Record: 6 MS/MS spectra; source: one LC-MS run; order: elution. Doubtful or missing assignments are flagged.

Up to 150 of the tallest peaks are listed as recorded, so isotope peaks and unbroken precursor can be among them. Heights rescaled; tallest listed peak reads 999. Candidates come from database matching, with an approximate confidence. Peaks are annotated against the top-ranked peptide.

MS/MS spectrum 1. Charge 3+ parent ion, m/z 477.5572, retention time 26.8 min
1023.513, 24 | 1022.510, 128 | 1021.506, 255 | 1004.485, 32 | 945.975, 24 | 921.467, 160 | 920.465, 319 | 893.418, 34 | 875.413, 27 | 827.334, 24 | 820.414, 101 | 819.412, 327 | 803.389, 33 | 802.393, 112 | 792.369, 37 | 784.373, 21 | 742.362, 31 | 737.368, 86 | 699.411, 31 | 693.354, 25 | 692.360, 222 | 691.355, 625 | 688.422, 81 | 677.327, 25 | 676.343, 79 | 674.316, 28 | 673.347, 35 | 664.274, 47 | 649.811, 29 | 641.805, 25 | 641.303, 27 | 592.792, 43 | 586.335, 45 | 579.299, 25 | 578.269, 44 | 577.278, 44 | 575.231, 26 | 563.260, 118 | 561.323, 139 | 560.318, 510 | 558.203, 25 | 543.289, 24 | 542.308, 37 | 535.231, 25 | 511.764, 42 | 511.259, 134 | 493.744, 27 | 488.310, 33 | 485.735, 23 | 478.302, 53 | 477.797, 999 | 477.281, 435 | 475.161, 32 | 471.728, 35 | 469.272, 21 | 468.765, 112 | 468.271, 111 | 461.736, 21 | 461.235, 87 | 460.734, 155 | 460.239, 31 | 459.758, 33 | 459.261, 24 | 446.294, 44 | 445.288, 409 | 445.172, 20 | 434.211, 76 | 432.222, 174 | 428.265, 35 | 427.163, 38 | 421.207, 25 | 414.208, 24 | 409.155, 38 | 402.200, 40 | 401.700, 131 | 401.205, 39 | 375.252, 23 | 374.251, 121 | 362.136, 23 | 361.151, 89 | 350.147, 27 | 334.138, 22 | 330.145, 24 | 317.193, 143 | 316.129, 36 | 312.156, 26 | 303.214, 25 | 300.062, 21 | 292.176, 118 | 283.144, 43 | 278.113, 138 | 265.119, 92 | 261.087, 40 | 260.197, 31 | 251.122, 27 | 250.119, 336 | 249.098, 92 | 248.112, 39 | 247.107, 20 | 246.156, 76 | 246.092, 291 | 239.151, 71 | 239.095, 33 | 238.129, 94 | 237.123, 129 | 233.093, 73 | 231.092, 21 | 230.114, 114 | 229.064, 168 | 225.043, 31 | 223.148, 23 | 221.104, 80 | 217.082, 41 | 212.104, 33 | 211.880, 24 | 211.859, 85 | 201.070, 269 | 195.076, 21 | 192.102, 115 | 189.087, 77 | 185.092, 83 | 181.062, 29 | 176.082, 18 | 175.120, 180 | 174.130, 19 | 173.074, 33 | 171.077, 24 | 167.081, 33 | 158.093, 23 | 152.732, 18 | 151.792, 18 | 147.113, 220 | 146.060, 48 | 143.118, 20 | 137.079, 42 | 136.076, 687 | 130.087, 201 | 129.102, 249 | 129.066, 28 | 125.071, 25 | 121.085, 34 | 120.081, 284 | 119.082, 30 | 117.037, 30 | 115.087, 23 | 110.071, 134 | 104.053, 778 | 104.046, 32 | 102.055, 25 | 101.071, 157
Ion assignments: y1 147.113; y2 303.214; y3 374.251; y4 445.288; y4++ 223.148; y5 560.318; y6 691.355; y7 819.412; y8 920.465; y8++ 460.734; y9 1021.506; y9++ 511.259; y10++ 592.792; y11++ 649.811; b2 246.092; b3 409.155; y1-H2O 129.102; y1-NH3 130.087; y4-NH3 428.265; y5-H2O 542.308; y5-NH3 543.289; y6-H2O 673.347; y7-NH3 802.393; y7-H2O++ 401.205; y7-NH3++ 401.700; y9-NH3 1004.485; y11-NH3++ 641.303; b2-NH3 229.064; internal TQ-H2O 212.104; internal TQ 230.114; internal YT-CO 237.123; internal YT-H2O 247.107; internal NY-CO 250.119; internal YT 265.119; internal NY 278.113; internal DAAR 414.208; Imm-Q 101.071; Imm-M 104.053; Imm-Y 136.076; Imm-Y isotope 137.079; internal NY-CO isotope 251.122; y3 isotope 375.252; y7-NH3++ isotope 402.200; y4 isotope 446.294; y8++ isotope 461.235; y8++ 2nd isotope 461.736; y9++ isotope 511.764; y5 isotope 561.323; y11-NH3++ isotope 641.805; y6 isotope 692.360; y7-NH3 isotope 803.389; y7 isotope 820.414; y8 isotope 921.467; y9 isotope 1022.510; y9 2nd isotope 1023.513
Peptide candidates:
1) MNYTTQMDAARK selected as M+1: almost certain
Chemical formula: C58H96N18O20S2 | Explained intensity: 57% | Residues the ladder does not order: none

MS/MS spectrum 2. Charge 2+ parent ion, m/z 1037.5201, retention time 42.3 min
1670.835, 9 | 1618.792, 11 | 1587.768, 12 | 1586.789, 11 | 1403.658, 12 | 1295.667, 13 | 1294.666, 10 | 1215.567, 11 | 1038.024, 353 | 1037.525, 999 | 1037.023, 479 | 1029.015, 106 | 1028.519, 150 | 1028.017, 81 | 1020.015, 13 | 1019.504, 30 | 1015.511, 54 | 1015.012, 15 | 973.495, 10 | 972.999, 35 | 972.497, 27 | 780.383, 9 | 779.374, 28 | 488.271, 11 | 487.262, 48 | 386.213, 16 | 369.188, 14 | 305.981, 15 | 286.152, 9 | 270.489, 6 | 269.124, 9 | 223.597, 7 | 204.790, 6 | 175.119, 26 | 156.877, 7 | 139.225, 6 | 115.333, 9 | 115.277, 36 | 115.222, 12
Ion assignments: y1 175.119; y3 386.213; y4 487.262; y6 779.374; y10 1215.567; y12 1403.658; y17++ 972.497; b2 286.152; b12 1294.666; b14 1586.789; y3-NH3 369.188; b2-NH3 269.124; b15-NH3 1670.835; p-H2O++ 1028.017; p-NH3++ 1028.519; p++ 1037.023; y6 isotope 780.383; y17++ isotope 972.999; y17++ 2nd isotope 973.495; p-NH3++ isotope 1029.015; p++ isotope 1037.525; p++ 2nd isotope 1038.024; b12 isotope 1295.667
Peptide candidates:
1) ERGITISTAHVEYETPNR selected as M+1: highly likely
Chemical formula: C88H141N27O31 | Explained intensity: 91% | Residues the ladder does not order: G3-I6, S7-T8, A9-E12, Y13-E14, P16-N17

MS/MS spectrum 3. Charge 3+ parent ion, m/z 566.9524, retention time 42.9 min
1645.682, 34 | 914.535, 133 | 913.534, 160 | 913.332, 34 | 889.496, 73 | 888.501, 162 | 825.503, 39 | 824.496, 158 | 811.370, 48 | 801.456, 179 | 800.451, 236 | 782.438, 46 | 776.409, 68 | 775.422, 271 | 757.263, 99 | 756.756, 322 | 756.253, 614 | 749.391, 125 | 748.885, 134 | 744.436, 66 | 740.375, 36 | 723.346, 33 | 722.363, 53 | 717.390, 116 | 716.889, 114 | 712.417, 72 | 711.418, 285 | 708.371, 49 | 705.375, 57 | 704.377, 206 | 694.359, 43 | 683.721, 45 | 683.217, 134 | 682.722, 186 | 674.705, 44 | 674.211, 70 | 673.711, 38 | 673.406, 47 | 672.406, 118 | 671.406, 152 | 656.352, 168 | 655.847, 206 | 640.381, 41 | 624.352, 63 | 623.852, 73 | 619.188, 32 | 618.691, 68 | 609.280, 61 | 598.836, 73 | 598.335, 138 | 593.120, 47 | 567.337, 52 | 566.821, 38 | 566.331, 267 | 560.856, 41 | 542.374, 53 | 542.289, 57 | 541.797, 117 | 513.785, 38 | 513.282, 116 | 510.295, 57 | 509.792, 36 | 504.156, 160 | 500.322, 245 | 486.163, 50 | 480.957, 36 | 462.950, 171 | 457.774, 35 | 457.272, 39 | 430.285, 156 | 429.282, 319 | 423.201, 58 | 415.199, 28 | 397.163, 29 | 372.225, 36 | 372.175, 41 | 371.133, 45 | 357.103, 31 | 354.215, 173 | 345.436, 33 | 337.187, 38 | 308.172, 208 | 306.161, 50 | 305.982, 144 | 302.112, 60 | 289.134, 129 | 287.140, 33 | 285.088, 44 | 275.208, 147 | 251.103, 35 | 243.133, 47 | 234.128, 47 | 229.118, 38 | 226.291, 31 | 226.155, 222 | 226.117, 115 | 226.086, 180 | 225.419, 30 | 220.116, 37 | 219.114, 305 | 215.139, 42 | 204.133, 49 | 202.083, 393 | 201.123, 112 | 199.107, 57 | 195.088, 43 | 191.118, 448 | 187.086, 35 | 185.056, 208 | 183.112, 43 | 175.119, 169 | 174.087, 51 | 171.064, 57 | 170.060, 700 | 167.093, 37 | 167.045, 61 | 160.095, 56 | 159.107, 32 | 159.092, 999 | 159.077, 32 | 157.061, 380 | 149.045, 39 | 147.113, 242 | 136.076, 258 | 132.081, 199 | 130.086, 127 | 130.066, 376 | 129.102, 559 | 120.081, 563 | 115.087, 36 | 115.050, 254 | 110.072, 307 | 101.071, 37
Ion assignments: y1 147.113; y2 275.208; y4 500.322; y6 704.377; y7 775.422; y8 888.501; y9++ 513.282; y10++ 541.797; y11++ 598.335; y12++ 655.847; y13++ 748.885; b2 202.083; y1-H2O 129.102; y1-NH3 130.086; y6-CH4SO 640.381; y7-CH4SO 711.418; y8-CH4SO 824.496; y10-CH4SO++ 509.792; y12-CH4SO++ 623.852; y13-CH4SO++ 716.889; y13-NH3++ 740.375; b2-NH3 185.056; b3-NH3 371.133; b4-NH3 486.163; b7-NH3++ 397.163; a2 174.087; internal LGH 308.172; internal PQK 354.215; internal WDL 415.199; internal DLGH 423.201; Imm-Q 101.071; Imm-H 110.072; Imm-W 159.092; Imm-W isotope 160.095; y10-CH4SO++ isotope 510.295; y9++ isotope 513.785; y11++ isotope 598.836; y12-CH4SO++ isotope 624.352; y12++ isotope 656.352; y6 isotope 705.375; y7-CH4SO isotope 712.417; y13-CH4SO++ isotope 717.390; y13++ isotope 749.391; y8-CH4SO isotope 825.503
Peptide candidates:
1) SNWDLGHLAGM(+15.99)PQKK selected as M+1: almost certain
Chemical formula: C74H116N22O22S | Explained intensity: 40% | Residues the ladder does not order: S1-N2, G10-M11, P12-Q13

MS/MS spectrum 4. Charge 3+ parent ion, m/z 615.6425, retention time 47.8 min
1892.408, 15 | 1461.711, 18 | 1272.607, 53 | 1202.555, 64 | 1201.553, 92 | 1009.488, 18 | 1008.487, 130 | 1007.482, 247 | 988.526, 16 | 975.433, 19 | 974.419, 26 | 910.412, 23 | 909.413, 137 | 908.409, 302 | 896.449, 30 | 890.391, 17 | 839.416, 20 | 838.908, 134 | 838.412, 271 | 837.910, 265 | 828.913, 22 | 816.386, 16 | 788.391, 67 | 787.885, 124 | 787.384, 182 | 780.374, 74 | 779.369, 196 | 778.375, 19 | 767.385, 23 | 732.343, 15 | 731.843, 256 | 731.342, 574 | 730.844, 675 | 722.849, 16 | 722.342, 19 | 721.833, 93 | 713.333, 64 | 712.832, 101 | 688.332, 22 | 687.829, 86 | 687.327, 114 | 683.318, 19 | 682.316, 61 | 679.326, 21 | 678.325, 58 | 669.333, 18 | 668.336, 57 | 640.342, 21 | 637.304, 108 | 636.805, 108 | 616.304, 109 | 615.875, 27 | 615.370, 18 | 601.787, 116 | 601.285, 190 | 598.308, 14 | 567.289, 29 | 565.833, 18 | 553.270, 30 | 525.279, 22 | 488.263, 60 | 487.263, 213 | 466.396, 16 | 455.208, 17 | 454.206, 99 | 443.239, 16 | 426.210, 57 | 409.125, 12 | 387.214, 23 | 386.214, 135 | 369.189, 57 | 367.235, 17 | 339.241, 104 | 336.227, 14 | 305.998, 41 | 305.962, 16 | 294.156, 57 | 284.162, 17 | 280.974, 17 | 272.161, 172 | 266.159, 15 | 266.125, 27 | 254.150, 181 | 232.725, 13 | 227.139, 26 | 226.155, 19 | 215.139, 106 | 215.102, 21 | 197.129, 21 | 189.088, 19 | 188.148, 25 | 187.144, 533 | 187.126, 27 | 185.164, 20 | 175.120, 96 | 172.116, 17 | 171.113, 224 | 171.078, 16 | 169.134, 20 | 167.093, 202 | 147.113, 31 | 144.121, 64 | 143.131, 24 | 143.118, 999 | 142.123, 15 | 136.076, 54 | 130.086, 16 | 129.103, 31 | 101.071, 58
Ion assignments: y1 175.120; y3 386.214; y4 487.263; y6 779.369; y7 908.409; y8 1007.482; y9 1201.553; y9++ 601.285; y10 1272.607; y10++ 636.805; y11++ 687.327; y12++ 730.844; y13++ 787.384; y14++ 837.910; b2 171.113; b3 272.161; y3-NH3 369.189; y11-H2O++ 678.325; y12-H2O++ 721.833; y13-H2O++ 778.375; b3-H2O 254.150; b4-H2O 367.235; a2 143.118; internal ST-H2O 171.078; internal IT-CO 187.144; internal ST 189.088; internal IT-H2O 197.129; internal IT 215.139; internal AH(+57.02) 266.125; internal H(+57.02)V 294.156; internal STAH(+57.02) 454.206; Imm-Y 136.076; a2 isotope 144.121; b2 isotope 172.116; internal IT-CO isotope 188.148; y3 isotope 387.214; internal STAH(+57.02) isotope 455.208; y4 isotope 488.263; y9++ isotope 601.787; y10++ isotope 637.304; y11++ isotope 687.829; y11++ 2nd isotope 688.332; y12++ isotope 731.342; y12++ 2nd isotope 731.843; y12++ 3rd isotope 732.343; y6 isotope 780.374; y13++ isotope 787.885; y13++ 2nd isotope 788.391; y14++ isotope 838.412; y14++ 2nd isotope 838.908; y14++ 3rd isotope 839.416; y7 isotope 909.413; y7 2nd isotope 910.412; y8 isotope 1008.487; y8 2nd isotope 1009.488; y9 isotope 1202.555
Peptide candidates:
1) GITISTAH(+57.02)VEYETPNR: highly likely
Chemical formula: C79H125N23O28 | Precursor mass error: -0.4 ppm | Explained intensity: 82% | Residues the ladder does not order: G1-I2, Y11-E12, P14-N15

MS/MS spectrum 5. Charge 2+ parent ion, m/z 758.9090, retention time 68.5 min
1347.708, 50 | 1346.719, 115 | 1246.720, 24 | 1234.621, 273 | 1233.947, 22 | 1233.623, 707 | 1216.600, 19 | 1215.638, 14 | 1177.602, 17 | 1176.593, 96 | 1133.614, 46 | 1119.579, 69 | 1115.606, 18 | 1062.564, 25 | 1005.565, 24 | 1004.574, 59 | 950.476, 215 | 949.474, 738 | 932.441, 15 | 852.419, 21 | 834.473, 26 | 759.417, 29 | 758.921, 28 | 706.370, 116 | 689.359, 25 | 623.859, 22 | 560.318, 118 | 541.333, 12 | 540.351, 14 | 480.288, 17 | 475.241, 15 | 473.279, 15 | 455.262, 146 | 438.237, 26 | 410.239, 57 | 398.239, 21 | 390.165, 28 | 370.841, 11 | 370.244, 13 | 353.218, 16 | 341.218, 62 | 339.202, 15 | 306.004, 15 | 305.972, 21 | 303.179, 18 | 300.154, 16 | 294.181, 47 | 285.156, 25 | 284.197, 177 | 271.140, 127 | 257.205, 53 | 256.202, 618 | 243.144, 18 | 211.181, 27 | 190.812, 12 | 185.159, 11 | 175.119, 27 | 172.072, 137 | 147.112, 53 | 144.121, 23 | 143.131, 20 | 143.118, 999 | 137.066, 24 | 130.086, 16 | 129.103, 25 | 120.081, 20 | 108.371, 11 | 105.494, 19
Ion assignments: y1 175.119; y2 303.179; y4 473.279; y5 560.318; y6 689.359; y7 852.419; y8 949.474; y8++ 475.241; y9 1062.564; y10 1119.579; y11 1176.593; y12 1233.623; y13 1346.719; b2 284.197; b3 341.218; b4 398.239; b5 455.262; y8-NH3 932.441; y12-NH3 1216.600; a1 143.118; a2 256.202; a4 370.244; internal GGG 172.072; internal LGGG 285.156; internal PYE 390.165; a1 isotope 144.121; a2 isotope 257.205; y8 isotope 950.476; y11 isotope 1177.602; y12 isotope 1234.621
Peptide candidates:
1) (+57.02)-ILGGGLPYESAVQR: highly likely
Chemical formula: C67H109N19O21 | Precursor mass error: -0.7 ppm | Explained intensity: 81% | Residues the ladder does not order: A11-V12

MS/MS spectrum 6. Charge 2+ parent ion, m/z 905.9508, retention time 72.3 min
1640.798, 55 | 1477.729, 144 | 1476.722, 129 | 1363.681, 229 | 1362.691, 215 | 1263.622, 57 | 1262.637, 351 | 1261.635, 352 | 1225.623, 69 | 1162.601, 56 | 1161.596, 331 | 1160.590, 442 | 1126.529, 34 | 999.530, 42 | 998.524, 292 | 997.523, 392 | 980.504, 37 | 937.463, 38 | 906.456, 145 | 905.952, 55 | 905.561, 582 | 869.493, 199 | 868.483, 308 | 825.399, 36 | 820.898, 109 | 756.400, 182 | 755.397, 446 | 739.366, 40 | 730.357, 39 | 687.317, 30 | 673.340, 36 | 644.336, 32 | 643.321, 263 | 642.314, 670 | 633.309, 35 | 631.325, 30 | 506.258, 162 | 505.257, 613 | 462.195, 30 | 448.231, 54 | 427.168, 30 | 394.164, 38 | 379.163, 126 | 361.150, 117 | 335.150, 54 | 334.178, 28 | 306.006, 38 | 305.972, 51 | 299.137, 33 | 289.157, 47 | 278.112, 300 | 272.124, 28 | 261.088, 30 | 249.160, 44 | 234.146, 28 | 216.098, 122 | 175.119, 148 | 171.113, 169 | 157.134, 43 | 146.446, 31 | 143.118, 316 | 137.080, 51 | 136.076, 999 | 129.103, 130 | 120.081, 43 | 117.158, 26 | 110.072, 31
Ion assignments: y1 175.119; y2 335.150; y3 448.231; y4 505.257; y5 642.314; y6 755.397; y7 868.483; y8 997.523; y9 1160.590; y10 1261.635; y10++ 631.325; y11 1362.691; y12 1477.729; y12++ 739.366; y13 1640.798; y13++ 820.898; b2 171.113; b3 334.178; b12 1363.681; b13 1476.722; y8-NH3 980.504; y11-NH3++ 673.340; b13-NH3++ 730.357; a2 143.118; internal TYE 394.164; Imm-H 110.072; Imm-Y 136.076; Imm-Y isotope 137.080; y4 isotope 506.258; y5 isotope 643.321; y6 isotope 756.400; y7 isotope 869.493; y8 isotope 998.524; y8 2nd isotope 999.530; y9 isotope 1161.596; y9 2nd isotope 1162.601; y10 isotope 1262.637
Peptide candidates:
1) AVYN(+0.98)TTYELLHGLC(+57.02)R: more likely than not
2) AVYNTTYELLHGLC(+57.02)R selected as M+1: less likely
The extra dalton could be deamidation or an isotope peak.

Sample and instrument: Material from Clostridioides difficile 630 was analysed. Recorded for this sample: strain: 630; material: spores; extract: total spore proteins, urea 8 M. Proteolytic enzyme: trypsin. Spectra were recorded on Q Exactive HF using HCD fragmentation.